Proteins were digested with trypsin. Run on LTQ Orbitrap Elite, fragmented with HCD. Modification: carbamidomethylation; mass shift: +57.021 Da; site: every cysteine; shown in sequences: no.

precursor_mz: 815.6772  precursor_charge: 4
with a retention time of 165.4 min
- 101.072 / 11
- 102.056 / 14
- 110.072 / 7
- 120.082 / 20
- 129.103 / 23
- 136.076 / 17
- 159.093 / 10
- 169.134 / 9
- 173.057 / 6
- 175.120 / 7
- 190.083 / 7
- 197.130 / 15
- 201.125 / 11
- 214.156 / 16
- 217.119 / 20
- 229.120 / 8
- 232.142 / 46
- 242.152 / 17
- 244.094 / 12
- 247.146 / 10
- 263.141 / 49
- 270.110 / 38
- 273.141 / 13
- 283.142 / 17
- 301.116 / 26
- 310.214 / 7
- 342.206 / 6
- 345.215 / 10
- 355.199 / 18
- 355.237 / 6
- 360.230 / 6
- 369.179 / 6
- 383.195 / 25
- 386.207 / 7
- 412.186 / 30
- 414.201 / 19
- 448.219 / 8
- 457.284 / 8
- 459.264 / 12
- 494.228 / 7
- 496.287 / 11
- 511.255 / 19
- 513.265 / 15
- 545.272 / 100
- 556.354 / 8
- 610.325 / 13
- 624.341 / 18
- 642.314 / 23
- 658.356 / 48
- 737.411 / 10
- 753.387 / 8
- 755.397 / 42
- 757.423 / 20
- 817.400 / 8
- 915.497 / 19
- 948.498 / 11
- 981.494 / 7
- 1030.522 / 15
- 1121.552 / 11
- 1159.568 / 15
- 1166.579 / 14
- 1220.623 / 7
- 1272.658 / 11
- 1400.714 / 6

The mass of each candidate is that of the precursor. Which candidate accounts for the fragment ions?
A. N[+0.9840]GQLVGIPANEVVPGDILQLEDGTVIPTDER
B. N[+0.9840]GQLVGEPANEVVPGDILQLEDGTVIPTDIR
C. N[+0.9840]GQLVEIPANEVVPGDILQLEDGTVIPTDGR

C, i.e. N[+0.9840]GQLVEIPANEVVPGDILQLEDGTVIPTDGR.

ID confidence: highly likely, 95%
Fragment ions:
ion	m/z
Q immonium	101.072
E immonium	102.056
int(VP-CO)	169.134
b2	173.057
y1	175.120
int(VP)	197.130
int(TV)	201.125
int(QL-CO)	214.156
int(VE)	229.120
y2	232.142
int(QL)	242.152
int(NE)	244.094
int(PGD)	270.110
y5 2+	273.141
int(PAN)	283.142
b3	301.116
int(VIP)	310.214
int(LVE)	342.206
int(ILQ)	355.237
int(VPGD)	369.179
int(PGDI)	383.195
a4	386.207
int(PANE)	412.186
b4	414.201
y4	448.219
int(PANEV)	511.255
b5	513.265
y5	545.272
int(PANEVV)	610.325
int(PGDILQ)	624.341
b6	642.314
y6	658.356
b7	755.397
y7	757.423
y9	915.497
y18 2+	948.498
y10	1030.522
y11	1159.568
b11	1166.579
y12	1272.658
y13	1400.714